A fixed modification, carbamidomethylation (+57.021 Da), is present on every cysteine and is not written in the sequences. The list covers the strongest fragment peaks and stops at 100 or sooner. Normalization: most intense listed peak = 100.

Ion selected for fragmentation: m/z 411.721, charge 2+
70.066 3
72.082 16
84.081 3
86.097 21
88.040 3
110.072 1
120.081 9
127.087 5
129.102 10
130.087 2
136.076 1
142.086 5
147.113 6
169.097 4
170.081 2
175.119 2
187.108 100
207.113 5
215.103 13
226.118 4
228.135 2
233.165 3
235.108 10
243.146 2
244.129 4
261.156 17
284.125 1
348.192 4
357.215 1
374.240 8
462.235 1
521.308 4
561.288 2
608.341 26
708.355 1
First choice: DVSFLNK, 0.99
Mods: none; Molecular formula: C37H59N9O12; Monoisotopic mass: 821.4283 Da; Cleavages seen: 5 of 6; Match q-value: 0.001; Order taken from the database: D1-V2
Marked peaks: 187.108 a2 | 608.341 y5 | 86.097 immonium L/I | 261.156 y2 | 72.082 immonium V | 215.103 b2 | 235.108 internal SF | 129.102 y1-H2O | 120.081 immonium F | 374.240 y3 | 147.113 y1 | 207.113 internal SF-CO | 244.129 y2-NH3 | 521.308 y4 | 348.192 internal SFL | 88.040 a1 | 84.081 immonium K-NH3 | 228.135 internal LN | 243.146 y2-H2O | 130.087 y1-NH3 | 357.215 y3-NH3 | 462.235 internal SFLN | 284.125 b3-H2O

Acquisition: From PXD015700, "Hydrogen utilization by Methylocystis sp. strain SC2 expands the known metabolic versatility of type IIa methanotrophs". The origin of the sample is Methylocystis hydrogenophila. The sample: strain: SC2; material: cells. Digestion was done with trypsin. The spectra were recorded on Q Exactive.